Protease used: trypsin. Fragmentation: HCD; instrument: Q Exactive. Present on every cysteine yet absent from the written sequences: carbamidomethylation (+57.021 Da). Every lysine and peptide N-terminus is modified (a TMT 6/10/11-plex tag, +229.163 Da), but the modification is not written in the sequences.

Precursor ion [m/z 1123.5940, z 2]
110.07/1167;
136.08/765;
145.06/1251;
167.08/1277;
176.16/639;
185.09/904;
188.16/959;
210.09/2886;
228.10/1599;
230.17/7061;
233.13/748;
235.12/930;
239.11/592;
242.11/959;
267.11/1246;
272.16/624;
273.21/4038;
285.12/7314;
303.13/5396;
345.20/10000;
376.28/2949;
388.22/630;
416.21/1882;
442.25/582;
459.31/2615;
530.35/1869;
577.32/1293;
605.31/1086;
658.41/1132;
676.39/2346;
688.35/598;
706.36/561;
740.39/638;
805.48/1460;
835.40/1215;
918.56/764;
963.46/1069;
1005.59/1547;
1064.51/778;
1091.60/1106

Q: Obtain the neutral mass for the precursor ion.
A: Computed: 2245.173 Da. Method: (m/z − 1.00728) × 2.

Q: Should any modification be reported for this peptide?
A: Yes, as follows: oxidation on M14.

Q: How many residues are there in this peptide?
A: It contains 15 residues.

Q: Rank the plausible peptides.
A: DPYTEQTISLFQAM(+15.99)K
How sure: very high, 99%

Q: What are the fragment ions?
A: b1 at 345.20, whole tag at 230.17, y1 at 376.28, y2-CH4SO at 459.31, y3-CH4SO at 530.35, y7-CH4SO at 1005.59, y5-CH4SO at 805.48, a3 at 577.32, b5 at 835.40, y4-CH4SO at 658.41, parent-CH4SO^2 at 1091.60, b3 at 605.31, b6 at 963.46, b7 at 1064.51, Y immonium at 136.08, y6-CH4SO at 918.56, b4-H2O at 688.35, b2 at 442.25, b4 at 706.36

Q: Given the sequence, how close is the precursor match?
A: Computed m/z 1123.5926, giving +1.3 ppm error.

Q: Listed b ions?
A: b1, b2, b3, b4, b5, b6 and b7.

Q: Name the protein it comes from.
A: Plectin (Plec, Q9QXS1), residues 3917 to 3931.

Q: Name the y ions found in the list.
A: y1.